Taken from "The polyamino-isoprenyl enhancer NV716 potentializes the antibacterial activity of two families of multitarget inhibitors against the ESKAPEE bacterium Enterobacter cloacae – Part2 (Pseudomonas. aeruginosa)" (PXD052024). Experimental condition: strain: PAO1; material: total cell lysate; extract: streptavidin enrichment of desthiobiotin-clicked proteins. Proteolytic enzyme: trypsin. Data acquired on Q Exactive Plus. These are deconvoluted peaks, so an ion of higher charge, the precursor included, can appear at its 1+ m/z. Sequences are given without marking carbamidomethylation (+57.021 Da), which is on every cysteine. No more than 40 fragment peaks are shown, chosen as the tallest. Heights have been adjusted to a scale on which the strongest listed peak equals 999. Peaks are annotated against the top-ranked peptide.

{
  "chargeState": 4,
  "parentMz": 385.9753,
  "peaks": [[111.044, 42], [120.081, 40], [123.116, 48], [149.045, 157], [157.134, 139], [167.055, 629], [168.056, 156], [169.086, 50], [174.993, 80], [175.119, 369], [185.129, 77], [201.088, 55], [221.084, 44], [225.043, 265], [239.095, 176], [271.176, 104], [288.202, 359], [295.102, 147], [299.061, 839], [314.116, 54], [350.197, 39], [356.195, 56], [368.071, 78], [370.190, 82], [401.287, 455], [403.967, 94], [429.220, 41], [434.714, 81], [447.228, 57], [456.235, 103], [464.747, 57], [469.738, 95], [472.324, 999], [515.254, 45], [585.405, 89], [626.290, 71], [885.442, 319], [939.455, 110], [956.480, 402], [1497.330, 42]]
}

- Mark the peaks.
  175.119 y(1) | 288.202 y(2) | 401.287 y(3) | 472.324 y(4) | 585.405 y(5) | 515.254 b(4) | 885.442 b(7) | 956.480 b(8) | 271.176 y(2)-NH3 | 370.190 b(6)-NH3²⁺ | 434.714 b(7)-NH3²⁺ | 939.455 b(8)-NH3 | 469.738 b(8)-H2O²⁺ | 157.134 internal AI-CO | 185.129 internal AI | 201.088 internal EA

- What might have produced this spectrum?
  KRDDLQEAIALLR, probability 99%